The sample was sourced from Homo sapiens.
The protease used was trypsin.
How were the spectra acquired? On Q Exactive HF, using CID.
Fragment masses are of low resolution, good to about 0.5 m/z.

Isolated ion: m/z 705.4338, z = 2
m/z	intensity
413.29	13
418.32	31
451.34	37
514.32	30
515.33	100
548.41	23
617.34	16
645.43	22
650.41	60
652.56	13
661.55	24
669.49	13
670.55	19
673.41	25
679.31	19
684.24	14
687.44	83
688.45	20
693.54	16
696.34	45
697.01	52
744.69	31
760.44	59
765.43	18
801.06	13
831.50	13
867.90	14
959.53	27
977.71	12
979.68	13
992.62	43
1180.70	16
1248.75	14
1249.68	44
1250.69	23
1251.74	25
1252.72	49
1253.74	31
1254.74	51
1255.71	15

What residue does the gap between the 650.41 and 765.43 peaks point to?
Spacing 115.02 -> aspartate (D), residue mass 115.03.

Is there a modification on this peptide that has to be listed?
Yes. Modification list: a TMTpro tag on the N-terminus and a TMTpro tag on K7.

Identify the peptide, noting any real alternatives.
1) [+304.2071]-INLDAQK[+304.2071] (secure, 98%)

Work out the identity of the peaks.
418.32 is b1, 451.34 is y1, 514.32 is b2-H2O, 515.33 is b2-NH3, 617.34 is a3, 645.43 is b3, 650.41 is y3, 696.34 is precursor-H2O(2+), 760.44 is b4, 765.43 is y4, 831.50 is b5, 959.53 is b6, 992.62 is y6

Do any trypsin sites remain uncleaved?
Count: 0.

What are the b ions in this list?
b1, b3, b4, b5 and b6.